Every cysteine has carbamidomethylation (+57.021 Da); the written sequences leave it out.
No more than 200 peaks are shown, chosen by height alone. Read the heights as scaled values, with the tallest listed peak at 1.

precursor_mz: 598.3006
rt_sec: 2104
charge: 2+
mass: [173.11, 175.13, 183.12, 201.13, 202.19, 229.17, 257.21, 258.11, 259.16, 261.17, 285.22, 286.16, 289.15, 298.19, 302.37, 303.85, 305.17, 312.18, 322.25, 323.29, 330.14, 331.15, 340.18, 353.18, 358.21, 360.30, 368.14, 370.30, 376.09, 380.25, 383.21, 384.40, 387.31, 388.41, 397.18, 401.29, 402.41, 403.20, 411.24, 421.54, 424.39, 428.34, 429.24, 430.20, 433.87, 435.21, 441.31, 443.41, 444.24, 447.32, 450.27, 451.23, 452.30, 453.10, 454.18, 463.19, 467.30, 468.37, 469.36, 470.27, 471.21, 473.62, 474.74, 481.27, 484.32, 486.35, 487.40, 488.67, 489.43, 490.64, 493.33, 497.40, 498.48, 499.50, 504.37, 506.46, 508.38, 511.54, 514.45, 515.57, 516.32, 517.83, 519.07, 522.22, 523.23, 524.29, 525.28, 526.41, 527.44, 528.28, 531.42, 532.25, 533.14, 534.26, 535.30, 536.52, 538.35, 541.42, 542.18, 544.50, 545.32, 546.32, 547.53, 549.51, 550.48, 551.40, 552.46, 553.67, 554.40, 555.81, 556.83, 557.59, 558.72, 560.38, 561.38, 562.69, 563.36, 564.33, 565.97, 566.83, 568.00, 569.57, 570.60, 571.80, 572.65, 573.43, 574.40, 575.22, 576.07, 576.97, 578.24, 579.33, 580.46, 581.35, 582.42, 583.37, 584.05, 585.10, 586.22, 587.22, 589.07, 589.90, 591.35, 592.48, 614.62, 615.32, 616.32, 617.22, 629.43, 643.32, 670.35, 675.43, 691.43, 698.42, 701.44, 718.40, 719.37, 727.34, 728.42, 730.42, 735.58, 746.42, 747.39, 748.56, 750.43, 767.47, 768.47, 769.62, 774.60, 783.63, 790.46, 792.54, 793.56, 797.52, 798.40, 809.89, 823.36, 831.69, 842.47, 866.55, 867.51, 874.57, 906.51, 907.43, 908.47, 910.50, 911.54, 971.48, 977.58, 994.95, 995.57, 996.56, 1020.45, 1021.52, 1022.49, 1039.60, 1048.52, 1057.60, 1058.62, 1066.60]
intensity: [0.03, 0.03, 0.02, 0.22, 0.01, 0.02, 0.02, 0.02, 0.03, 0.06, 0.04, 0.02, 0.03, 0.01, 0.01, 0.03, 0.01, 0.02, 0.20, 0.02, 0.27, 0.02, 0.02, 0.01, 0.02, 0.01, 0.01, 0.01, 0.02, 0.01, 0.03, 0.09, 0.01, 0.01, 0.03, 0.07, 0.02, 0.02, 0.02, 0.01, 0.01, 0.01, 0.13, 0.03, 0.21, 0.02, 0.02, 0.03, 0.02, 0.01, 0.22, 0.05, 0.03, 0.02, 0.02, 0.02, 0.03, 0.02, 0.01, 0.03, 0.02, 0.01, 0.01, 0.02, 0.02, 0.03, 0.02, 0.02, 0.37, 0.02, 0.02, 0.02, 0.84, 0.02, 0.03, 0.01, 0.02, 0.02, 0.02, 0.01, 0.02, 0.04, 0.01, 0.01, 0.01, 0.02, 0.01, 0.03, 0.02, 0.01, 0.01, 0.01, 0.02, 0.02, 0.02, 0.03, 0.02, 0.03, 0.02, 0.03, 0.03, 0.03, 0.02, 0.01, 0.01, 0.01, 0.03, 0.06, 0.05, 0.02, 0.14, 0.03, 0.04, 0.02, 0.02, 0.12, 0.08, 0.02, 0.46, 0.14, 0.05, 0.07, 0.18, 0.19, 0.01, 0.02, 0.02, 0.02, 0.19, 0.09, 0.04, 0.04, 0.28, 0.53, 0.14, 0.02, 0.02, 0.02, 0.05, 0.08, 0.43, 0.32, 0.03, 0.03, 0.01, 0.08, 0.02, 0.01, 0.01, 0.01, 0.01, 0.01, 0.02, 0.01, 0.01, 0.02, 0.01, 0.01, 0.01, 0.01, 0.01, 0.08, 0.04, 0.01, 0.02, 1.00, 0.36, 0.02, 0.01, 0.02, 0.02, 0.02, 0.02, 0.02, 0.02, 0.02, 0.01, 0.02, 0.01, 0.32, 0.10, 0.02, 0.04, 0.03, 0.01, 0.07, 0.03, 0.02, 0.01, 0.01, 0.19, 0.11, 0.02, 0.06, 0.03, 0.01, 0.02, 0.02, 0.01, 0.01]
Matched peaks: y1 at 175.13 | y2 at 322.25 | y3 at 450.27 | y4 at 581.35 | y5 at 767.47 | y5^2 at 384.40 | y6 at 866.55 | y6^2 at 433.87 | y7 at 995.57 | y7^2 at 498.48 | y8^2 at 562.69 | b2 at 201.13 | b3 at 330.14 | b4 at 429.24 | b5 at 615.32 | b6 at 746.42 | b7 at 874.57 | b8 at 1021.52 | y5-17 at 750.43 | y7-18^2 at 489.43 | b2-18 at 183.12 | a2 at 173.11 | a4 at 401.29 | a6 at 718.40 | p-18^2 at 589.07 | b4 13C at 430.20 | y3 13C at 451.23 | y4 13C at 582.42 | b5 13C at 616.32 | b6 13C at 747.39 | y5 13C at 768.47 | y6 13C at 867.51 | y7 13C at 996.56 | b8 13C at 1022.49
Candidates, best first:
1) AEEVWMKFR (confidence 99%)
Molecular formula: C55H82N14O14S
Theoretical neutral mass: 1194.5856 Da
Matched intensity: 54%
Bonds covered: 8 of 8
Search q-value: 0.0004

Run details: Conditions of this sample: run type: standard; material: synthetic tryptic peptide pool. For these measurements the instrument was Orbitrap Fusion ETD and fragmentation was done by CID. Fragment tolerance: 0.5 m/z. These are synthetic peptides, not a digest.